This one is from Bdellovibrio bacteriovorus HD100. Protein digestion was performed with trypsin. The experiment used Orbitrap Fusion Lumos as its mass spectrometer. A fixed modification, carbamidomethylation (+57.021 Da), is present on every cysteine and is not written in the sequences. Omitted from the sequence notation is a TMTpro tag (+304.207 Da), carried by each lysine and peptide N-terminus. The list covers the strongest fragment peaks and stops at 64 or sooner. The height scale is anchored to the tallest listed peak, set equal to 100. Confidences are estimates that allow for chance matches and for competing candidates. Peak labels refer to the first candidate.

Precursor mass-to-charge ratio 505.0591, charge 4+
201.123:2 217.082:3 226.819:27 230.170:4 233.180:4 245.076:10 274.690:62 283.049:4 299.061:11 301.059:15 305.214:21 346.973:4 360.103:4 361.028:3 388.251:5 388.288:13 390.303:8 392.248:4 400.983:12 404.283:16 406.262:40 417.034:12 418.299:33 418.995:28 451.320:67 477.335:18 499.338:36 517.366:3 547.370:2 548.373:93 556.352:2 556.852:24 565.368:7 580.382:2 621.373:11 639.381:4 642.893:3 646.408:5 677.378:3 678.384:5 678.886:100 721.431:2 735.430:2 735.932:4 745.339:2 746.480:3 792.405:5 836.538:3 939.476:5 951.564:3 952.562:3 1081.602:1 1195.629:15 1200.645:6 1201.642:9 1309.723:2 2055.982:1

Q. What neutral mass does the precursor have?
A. 2016.207 Da. Working: subtract the proton mass 1.00728 from the m/z, then multiply by 4.

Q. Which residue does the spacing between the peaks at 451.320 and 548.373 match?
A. A residue mass of 97.053, that of proline (P), matches the observed gap of 97.053.

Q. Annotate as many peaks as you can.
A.
mz,ion
451.320,y1 +K
548.373,y2 +P
274.690,y2++
418.299,b1 +L
565.368,b2 +F
499.338,b3++ +K
556.852,b4++ +D
621.373,b5++ +E
678.886,b6++ +D
735.430,b7++ +L
390.303,a1
217.082,int DE-CO
245.076,int DE
360.103,int DED
580.382,int FK
677.378,int KDE
792.405,int KDED
305.214,tag ion

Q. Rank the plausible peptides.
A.
* LFKDEDLPK [0.99]

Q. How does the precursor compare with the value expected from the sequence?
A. Error -0.2 ppm vs. calculated m/z 505.0592.

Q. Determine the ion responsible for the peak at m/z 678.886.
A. Identity of m/z 678.886: b6++ - the first 6 residues (LFKDED), charge 2+.

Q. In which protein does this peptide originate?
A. Coproporphyrinogen-III oxidase (hemN, Q6MHT5), residues 254 to 262.

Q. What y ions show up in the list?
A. y1 and y2.